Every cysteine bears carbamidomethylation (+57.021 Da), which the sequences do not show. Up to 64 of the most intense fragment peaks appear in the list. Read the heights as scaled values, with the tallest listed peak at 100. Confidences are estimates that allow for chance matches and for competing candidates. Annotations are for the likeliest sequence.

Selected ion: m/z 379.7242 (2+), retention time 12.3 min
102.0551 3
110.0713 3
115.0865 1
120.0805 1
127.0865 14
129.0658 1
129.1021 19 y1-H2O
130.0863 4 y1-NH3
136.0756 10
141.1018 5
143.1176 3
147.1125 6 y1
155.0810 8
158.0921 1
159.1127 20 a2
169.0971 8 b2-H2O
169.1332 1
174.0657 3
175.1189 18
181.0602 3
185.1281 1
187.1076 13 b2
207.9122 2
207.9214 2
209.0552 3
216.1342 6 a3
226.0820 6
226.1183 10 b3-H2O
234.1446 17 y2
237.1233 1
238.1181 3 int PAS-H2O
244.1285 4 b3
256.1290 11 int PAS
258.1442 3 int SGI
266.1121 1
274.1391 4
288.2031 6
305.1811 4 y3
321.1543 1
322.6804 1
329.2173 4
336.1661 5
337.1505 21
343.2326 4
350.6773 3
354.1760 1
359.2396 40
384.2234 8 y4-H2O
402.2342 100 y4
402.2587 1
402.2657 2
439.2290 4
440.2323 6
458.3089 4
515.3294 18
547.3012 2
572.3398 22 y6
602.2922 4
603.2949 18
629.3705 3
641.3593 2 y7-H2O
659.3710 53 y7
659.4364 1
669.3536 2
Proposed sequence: VSGIPASK
Estimated probability: 0.99
Close rivals: n/a
Modified residues: none
Molecular formula: C33H59N9O11
Mass error: +0.6 ppm
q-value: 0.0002
Neutral mass: 757.434 Da
Residues whose order the peaks leave open: none

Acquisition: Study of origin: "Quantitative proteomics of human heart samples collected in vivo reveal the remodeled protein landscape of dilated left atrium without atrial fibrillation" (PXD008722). Organism(s): Homo sapiens. Tissue homogenized, TCA precipitated, reduced/alkylated, Lys-C/trypsin in-solution digest, C18 SepPak desalting, high-pH reversed-phase prefractionation into 12 fractions; nano-LC C18 1 h gradient, Q Exactive HF, positive ESI, data-dependent Top12 HCD. Sample details: material: right atrium biopsy; clinical group: mitral valve regurgitation; fraction: 10. The digest was prepared with trypsin. Fragmentation = HCD.